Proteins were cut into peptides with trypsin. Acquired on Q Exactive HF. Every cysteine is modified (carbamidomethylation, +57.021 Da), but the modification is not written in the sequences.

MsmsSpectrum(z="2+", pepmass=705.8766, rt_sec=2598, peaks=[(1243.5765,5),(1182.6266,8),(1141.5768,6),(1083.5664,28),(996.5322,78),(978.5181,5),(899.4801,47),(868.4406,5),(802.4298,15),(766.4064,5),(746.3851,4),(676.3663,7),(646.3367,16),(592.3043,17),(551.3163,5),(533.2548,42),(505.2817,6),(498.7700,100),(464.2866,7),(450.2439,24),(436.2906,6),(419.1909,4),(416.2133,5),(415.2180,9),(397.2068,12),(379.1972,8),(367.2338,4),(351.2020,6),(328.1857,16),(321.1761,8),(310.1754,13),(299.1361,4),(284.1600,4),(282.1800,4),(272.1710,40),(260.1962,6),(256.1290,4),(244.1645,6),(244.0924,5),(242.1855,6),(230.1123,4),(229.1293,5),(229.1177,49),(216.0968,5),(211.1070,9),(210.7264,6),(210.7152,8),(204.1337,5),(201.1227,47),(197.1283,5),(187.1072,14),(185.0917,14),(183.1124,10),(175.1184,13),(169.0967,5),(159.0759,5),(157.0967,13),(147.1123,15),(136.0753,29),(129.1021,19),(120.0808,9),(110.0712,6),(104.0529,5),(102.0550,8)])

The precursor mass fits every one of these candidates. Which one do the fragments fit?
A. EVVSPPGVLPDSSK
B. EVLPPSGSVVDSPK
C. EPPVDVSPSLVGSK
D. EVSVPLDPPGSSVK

A; EVVSPPGVLPDSSK. Count of matched b and y ions: 14 for A, 4 for B, 1 for C and 8 for D.

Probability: 99%
Peaks accounted for: 498.7700 = y10²⁺, 996.5322 = y10, 229.1177 = b2, 899.4801 = y9, 201.1227 = a2, 533.2548 = y5, 1083.5664 = y11, 450.2439 = y9²⁺, 129.1021 = y1-H2O, 328.1857 = b3, 646.3367 = y6, 147.1123 = y1, 802.4298 = y8, 185.0917 = SP internal, 187.1072 = VS internal, 157.0967 = GV internal, 310.1754 = b3-H2O, 397.2068 = b4-H2O, 415.2180 = b4, 211.1070 = b2-H2O, 102.0550 = a1, 321.1761 = y3, 1182.6266 = y12, 464.2866 = PPGVL internal, 351.2020 = PPGV internal, 169.0967 = VS-H2O internal, 978.5181 = y10-H2O, 284.1600 = VSP internal, 367.2338 = PGVL internal